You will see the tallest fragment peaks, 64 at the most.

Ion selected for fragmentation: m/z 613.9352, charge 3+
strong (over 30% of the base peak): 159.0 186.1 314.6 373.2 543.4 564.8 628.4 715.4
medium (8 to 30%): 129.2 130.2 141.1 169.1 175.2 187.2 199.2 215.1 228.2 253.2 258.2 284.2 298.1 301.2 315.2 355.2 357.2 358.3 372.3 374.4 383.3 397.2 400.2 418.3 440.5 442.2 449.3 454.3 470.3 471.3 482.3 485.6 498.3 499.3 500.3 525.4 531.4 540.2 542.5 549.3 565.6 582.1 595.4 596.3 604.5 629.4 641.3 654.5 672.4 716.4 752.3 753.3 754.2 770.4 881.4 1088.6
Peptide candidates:
- GQDVVQEWQETS(ph)PTR | very high, 98%
Modifications: phosphorylation on S12; Precursor error: +0.1 ppm; Intensity explained: 32%; From protein: Microtubule-associated protein 1A (MAP1A, P78559); Residues: 1643-1657; Neutral mass: 1838.784 Da; Stretches of unproven order: G1-Q2, Q6-E10, P13-T14
Peak assignments: 159.0 is imm(W), 169.1 is b2-17, 175.2 is y1, 186.1 is b2, 258.2 is y2-18, 284.2 is b3-17, 301.2 is b3, 355.2 is y3-18, 373.2 is y3, 400.2 is b4, 442.2 is y4-98, 482.3 is b5-17, 499.3 is b5, 540.2 is y4, 641.3 is y5, 672.4 is y6-98, 752.3 is y6-18, 753.3 is y6-17, 770.4 is y6 or y12^2+

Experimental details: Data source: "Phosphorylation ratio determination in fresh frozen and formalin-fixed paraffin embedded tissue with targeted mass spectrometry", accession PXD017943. Source species: Homo sapiens. Experimental condition: material: fresh frozen brain tissue; clinical group: normal brain. Spectra were acquired on Orbitrap Fusion Lumos. MS2 resolution: low (0.5 m/z tolerance).